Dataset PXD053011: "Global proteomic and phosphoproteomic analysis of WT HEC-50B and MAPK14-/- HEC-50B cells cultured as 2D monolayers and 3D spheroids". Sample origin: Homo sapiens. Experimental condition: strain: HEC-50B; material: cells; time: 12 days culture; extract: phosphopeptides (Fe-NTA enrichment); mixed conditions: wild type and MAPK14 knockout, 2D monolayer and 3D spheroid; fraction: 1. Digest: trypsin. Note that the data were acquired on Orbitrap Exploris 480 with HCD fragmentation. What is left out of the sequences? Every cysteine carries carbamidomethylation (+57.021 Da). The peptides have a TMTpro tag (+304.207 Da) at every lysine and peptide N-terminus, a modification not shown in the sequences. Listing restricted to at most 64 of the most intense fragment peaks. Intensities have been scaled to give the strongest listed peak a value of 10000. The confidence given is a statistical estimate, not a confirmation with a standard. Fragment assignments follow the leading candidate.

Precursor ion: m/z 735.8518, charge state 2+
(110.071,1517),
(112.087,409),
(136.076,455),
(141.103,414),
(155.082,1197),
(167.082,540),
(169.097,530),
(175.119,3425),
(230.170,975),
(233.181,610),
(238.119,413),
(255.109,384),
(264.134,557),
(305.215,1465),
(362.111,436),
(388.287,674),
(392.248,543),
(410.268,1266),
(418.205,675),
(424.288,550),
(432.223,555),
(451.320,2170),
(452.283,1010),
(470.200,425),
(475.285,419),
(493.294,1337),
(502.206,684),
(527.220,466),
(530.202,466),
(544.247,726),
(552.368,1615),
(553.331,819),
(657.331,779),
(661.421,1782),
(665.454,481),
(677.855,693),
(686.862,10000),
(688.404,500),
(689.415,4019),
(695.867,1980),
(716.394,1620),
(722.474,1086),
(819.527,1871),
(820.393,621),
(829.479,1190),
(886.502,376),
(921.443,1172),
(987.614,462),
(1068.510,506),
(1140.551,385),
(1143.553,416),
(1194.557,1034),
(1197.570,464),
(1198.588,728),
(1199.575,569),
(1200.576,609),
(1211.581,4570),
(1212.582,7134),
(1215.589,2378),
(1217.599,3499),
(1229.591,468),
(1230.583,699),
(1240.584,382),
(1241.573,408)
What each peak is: 175.12 = y1 +R, 418.21 = y3 +QD, 452.28 = b1 +F, 553.33 = b2 +T, 716.39 = b3 +Y, 829.48 = b4 +L, 886.50 = b5 +G, 544.25 = y5-H3PO4, 657.33 = y6-H3PO4, 820.39 = y7-H3PO4, 921.44 = y8-H3PO4, 424.29 = a1, 688.40 = a3, 686.86 = prec-H3PO4++, 112.09 = imm R-NH3, 136.08 = imm Y, 305.22 = cleaved tag
First choice: FTYLGS[+79.9663]QDR
How sure: almost certain
Modifications: phosphorylation on S6 | Calculated monoisotopic mass: 1469.6877 Da | Intensity explained: 32% | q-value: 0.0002 | Species: Homo sapiens | Observed mass: 1469.689 Da | Order not shown by the fragments: Q7-D8